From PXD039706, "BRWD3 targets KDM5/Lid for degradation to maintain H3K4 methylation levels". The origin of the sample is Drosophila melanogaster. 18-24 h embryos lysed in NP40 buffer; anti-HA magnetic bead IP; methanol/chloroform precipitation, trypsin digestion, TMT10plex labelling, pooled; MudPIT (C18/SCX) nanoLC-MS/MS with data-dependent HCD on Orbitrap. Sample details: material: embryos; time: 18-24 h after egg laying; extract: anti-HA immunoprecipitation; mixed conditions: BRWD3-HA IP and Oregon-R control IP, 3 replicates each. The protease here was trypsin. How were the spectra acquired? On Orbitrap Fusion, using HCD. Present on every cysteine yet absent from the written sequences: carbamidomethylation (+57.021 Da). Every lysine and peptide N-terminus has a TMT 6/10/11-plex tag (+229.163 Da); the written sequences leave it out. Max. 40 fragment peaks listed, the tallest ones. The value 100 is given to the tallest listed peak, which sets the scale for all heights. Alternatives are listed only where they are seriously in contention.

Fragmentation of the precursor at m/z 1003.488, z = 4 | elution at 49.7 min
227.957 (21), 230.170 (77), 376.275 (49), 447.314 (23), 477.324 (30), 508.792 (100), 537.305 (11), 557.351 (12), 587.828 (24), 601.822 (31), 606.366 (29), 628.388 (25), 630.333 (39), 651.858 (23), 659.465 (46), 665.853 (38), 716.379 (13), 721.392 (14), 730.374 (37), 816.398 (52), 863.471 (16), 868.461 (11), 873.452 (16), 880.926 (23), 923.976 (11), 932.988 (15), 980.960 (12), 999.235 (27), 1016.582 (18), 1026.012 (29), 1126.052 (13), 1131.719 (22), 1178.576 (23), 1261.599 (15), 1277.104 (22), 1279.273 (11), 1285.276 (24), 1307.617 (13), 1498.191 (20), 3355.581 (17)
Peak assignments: y1 +K (376.275) | y2 +T (477.324) | y3 +E (606.366) | y4 +D (721.392) | y6 +AA (863.471) | y9 +GEE (1178.576) | y10 +E (1307.617) | y12²⁺ +AK (868.461) | y13²⁺ +E (932.988) | y15²⁺ +GE (1026.012) | y17²⁺ +AE (1126.052) | y25²⁺ (1498.191) | b6 (1016.582) | b6²⁺ (508.792) | b7²⁺ +G (537.305) | b8²⁺ +E (601.822) | b9²⁺ +G (630.333) | b10²⁺ +A (665.853) | b11²⁺ +E (730.374) | b13²⁺ +GD (816.398) | b14²⁺ +E (880.926) | b16²⁺ +AE (980.960) | y13-H2O²⁺ (923.976) | parent-NH3⁴⁺ (999.235) | whole tag (230.170)
Leading candidate: KEGAGDGEGAEGDEAEGEEAKEGEEAADETK
Conf.: 99%
Modified residues: only the fixed ones | Formula: C153[13C]16H268N38[15N]4O69 | Calculated mass: 4009.9171 Da | Intensity explained: 70% | Cleavages seen: 18 of 30 | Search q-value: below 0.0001 | Measured neutral mass: 4009.923 Da